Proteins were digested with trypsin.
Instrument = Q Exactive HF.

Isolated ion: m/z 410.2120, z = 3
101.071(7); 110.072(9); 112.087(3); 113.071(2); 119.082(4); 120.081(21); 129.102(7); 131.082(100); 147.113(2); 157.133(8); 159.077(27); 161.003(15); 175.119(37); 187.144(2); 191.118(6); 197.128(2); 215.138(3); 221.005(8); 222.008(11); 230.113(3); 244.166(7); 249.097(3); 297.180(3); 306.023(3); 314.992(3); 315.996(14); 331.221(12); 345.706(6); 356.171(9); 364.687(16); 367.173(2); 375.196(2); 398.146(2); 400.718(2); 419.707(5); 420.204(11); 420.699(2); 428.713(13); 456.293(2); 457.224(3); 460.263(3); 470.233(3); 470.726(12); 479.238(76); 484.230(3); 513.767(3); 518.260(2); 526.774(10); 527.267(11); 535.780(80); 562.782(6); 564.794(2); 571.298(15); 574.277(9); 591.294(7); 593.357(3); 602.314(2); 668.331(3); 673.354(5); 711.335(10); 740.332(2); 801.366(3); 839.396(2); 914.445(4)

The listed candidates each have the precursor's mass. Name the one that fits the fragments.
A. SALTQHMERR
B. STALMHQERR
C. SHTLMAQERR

Choice A (SALTQHMERR). Matched fragment ions of the b and y series: 9 for A, 5 for B and 4 for C.

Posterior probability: 0.99
Fragment ions:
| m/z | ion |
|---|---|
| 175.119 | y1 |
| 331.221 | y2 |
| 460.263 | y3 |
| 364.687 | y5²⁺ |
| 428.713 | y6²⁺ |
| 479.238 | y7²⁺ |
| 535.780 | y8²⁺ |
| 571.298 | y9²⁺ |
| 159.077 | b2 |
| 574.277 | y4-NH3 |
| 711.335 | y5-NH3 |
| 356.171 | y5-NH3²⁺ |
| 839.396 | y6-NH3 |
| 419.707 | y6-H2O²⁺ |
| 420.204 | y6-NH3²⁺ |
| 470.233 | y7-H2O²⁺ |
| 470.726 | y7-NH3²⁺ |
| 526.774 | y8-H2O²⁺ |
| 527.267 | y8-NH3²⁺ |
| 562.782 | y9-NH3²⁺ |
| 131.082 | a2 |
| 244.166 | a3 |
| 187.144 | internal LT-CO |
| 197.128 | internal LT-H2O |
| 215.138 | internal LT |
| 230.113 | internal TQ |
| 367.173 | internal TQH |
| 101.071 | imm. Q |
| 110.072 | imm. H |
| 112.087 | imm. R-NH3 |